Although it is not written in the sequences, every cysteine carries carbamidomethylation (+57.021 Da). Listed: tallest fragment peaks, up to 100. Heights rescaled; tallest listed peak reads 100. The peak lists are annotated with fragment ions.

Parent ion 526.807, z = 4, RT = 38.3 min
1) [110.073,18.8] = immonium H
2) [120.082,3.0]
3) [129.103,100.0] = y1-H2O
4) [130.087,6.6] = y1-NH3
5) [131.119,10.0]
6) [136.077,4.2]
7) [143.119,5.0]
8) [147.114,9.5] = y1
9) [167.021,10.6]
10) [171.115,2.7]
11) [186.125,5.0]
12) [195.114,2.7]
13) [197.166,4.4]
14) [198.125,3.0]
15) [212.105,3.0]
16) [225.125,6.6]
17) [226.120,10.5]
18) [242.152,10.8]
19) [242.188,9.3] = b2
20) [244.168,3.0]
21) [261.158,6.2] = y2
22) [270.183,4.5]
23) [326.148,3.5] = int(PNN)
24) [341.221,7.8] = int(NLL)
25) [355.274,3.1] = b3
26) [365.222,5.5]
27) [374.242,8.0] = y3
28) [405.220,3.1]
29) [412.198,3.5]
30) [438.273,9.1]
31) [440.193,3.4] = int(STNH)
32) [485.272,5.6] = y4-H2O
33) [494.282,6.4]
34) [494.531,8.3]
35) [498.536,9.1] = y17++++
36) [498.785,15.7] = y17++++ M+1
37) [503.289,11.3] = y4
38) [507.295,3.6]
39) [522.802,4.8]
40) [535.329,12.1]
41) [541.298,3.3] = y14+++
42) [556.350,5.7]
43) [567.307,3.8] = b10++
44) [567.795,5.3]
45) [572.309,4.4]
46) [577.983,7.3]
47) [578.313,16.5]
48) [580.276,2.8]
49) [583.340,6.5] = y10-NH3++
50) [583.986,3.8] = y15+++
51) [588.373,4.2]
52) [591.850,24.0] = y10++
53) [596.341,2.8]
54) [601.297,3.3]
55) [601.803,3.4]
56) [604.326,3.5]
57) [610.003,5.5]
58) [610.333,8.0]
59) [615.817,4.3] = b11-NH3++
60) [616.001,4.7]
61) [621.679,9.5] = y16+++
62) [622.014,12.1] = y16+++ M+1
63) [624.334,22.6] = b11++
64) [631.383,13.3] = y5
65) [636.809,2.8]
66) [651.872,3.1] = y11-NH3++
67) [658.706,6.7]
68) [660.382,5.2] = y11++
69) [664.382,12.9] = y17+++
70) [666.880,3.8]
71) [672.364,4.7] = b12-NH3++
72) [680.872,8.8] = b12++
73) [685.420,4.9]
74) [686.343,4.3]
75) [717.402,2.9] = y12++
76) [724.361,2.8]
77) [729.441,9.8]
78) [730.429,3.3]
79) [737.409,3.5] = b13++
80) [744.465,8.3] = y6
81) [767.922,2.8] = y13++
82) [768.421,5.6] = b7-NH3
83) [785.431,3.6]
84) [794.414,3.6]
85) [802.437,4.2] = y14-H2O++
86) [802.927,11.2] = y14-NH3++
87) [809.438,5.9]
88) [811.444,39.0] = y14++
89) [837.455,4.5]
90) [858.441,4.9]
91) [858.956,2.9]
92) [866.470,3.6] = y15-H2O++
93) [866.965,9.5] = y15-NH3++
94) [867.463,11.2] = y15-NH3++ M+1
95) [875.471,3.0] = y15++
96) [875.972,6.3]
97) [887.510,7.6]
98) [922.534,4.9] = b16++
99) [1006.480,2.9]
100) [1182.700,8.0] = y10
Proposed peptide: IKLQSTNHPNNLLKELNK (0.99)
Elemental formula: C92H158N28O28
Calculated monoisotopic mass: 2103.1800 Da
Bonds covered: 16 of 17
From protein: Zinc finger and BTB domain-containing protein 39 (ZBTB39, O15060)
Location: 5-22
Precursor neutral mass: 2103.199 Da
Order not shown by the fragments: P9-N10

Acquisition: The biological material was derived from Homo sapiens. The proteins underwent trypsin digestion. Fragmentation was done with HCD.